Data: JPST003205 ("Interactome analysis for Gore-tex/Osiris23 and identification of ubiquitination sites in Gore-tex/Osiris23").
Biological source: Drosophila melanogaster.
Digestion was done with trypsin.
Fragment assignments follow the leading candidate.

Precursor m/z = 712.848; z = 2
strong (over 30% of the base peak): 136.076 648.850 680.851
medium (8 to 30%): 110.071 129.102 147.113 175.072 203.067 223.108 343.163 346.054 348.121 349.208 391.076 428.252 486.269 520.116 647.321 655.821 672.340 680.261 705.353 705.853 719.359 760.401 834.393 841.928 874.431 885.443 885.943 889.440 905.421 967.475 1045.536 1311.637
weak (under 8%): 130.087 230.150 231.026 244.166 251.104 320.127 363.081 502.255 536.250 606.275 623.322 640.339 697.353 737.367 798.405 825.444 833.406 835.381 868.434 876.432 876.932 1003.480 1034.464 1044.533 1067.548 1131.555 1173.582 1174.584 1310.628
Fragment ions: {"129.102": "y_1-H2O", "130.087": "y_1-NH3", "147.113": "y_1", "230.150": "y_2-CH4SO", "502.255": "b_8^2", "536.250": "y_4", "647.321": "b_5", "680.851": "prec-CH4SO^2", "760.401": "b_6", "825.444": "b_7-CH4SO", "874.431": "y_7-NH3", "889.440": "b_7", "1003.480": "b_8", "1067.548": "b_9-CH4SO", "1131.555": "b_9"}
Hits: {"TRM[Oxidation]ELLENQM[Oxidation]K": 0.90}
PTMs: oxidation on M3 and oxidation on M10 | Elemental formula: C57H101N17O21S2 | Theoretical neutral mass: 1423.6799 Da | Explained intensity: 23% | Cleavages seen: 6 of 10 | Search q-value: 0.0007 | Source protein: ATP-binding cassette sub-family F member 2 (Dmel\CG9281, Q9VXR5) | Residues: 306-316 | Organism: Drosophila melanogaster | Stretches of unproven order: T1-L5